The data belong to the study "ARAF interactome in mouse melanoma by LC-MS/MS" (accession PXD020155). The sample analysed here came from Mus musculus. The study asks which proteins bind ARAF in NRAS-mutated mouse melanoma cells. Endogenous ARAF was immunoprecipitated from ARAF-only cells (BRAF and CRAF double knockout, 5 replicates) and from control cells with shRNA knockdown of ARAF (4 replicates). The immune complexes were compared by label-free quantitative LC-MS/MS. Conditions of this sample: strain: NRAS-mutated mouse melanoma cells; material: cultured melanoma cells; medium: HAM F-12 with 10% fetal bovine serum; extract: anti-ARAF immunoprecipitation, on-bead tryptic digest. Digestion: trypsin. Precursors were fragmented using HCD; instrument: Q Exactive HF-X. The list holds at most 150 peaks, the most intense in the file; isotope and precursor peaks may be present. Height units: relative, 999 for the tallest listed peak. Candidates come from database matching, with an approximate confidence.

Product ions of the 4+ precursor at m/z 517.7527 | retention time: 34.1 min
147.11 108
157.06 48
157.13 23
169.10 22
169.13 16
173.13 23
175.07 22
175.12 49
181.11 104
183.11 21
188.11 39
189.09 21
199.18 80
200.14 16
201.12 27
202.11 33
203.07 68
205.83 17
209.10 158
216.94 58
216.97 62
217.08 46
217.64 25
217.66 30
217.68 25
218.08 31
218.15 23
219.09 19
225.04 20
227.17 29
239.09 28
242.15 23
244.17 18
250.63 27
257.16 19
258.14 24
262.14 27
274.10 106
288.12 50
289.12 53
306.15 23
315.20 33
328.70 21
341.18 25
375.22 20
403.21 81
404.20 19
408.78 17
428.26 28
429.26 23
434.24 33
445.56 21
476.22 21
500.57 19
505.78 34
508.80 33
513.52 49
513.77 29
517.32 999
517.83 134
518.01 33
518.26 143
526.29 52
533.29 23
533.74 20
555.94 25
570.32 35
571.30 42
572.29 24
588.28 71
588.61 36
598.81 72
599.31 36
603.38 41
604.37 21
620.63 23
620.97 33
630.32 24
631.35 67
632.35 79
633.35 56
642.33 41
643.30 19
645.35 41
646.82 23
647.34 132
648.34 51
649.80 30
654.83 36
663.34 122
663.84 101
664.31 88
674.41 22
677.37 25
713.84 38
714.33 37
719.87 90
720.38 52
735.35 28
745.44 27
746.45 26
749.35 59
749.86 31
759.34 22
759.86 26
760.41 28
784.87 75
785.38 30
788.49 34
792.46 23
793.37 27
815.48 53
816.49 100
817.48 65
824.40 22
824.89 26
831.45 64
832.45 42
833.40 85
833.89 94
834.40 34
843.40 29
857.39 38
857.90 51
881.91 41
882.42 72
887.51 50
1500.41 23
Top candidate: HAPPPAAVNGQPPPEPSAPAK, carrying a calcium ion in place of two protons (+37.947 Da) at an undetermined site
Estimated confidence: probable, 90%
Also possible: n/a
Interpreted peaks: 147.11 y1, 181.11 a2, 200.14 y2-H2O, 201.12 y2-NH3, 202.11 b4²⁺, 209.10 b2, 218.15 y2, 242.15 int. AAV, 250.63 b5²⁺, 306.15 b3, 315.20 y3, 403.21 b4, 434.24 int. PPPAA, 570.32 y6, 571.30 b6, 642.33 b7, 664.31 y13²⁺, 713.84 y14²⁺, 749.35 y15²⁺, 749.86 y15²⁺ 13C, 784.87 y16²⁺, 824.40 y17-H2O²⁺, 824.89 y17-NH3²⁺, 833.40 y17²⁺, 881.91 y18²⁺, 882.42 y18²⁺ 13C